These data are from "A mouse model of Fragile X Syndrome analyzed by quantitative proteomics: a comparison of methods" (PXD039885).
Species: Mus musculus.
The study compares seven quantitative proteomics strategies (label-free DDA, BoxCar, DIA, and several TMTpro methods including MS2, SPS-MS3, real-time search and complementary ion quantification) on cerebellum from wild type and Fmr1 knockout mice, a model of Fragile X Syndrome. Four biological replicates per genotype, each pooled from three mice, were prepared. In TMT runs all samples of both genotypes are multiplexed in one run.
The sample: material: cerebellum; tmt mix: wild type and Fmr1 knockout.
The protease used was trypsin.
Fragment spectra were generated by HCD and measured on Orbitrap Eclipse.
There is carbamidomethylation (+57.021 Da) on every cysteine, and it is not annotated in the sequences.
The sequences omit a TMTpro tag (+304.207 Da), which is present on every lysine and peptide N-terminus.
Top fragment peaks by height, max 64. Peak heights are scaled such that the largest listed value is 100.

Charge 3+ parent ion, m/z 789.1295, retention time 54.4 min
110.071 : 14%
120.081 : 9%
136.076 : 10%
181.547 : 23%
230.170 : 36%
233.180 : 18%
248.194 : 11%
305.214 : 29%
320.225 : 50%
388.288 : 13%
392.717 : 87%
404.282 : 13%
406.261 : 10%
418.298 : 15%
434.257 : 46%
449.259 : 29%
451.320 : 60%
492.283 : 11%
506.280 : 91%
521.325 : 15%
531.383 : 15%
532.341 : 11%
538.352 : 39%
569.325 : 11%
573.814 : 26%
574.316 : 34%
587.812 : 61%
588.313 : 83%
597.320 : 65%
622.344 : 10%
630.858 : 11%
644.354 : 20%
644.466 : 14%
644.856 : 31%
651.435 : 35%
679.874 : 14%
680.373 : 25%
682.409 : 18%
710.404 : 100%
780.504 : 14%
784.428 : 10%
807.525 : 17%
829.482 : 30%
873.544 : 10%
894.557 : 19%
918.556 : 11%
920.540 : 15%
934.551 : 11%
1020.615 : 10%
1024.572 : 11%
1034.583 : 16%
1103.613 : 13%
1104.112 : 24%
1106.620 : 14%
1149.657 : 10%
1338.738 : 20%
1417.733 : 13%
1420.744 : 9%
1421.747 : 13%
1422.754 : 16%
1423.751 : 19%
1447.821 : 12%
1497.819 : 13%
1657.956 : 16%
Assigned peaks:
451.320,y1
538.352,y2
651.435,y3
807.525,y5
894.557,y6
404.282,b1
532.341,b3
784.428,b5
392.717,b5²⁺
449.259,b6²⁺
506.280,b7²⁺
587.812,b8²⁺
644.354,b9²⁺
679.874,b10²⁺
521.325,y2-NH3
110.071,immonium H
136.076,immonium Y
305.214,cleaved tag
588.313,b8²⁺ 13C
644.856,b9²⁺ 13C
Call: VAGHDINYLALSGVLSK - high
Formula: C95[13C]14H179N23[15N]4O30
Monoisotopic mass: 2364.3662 Da
Species: Mus musculus
Observed mass: 2364.367 Da
Residues the ladder does not order: A2-G3, H4-D5, G13-V14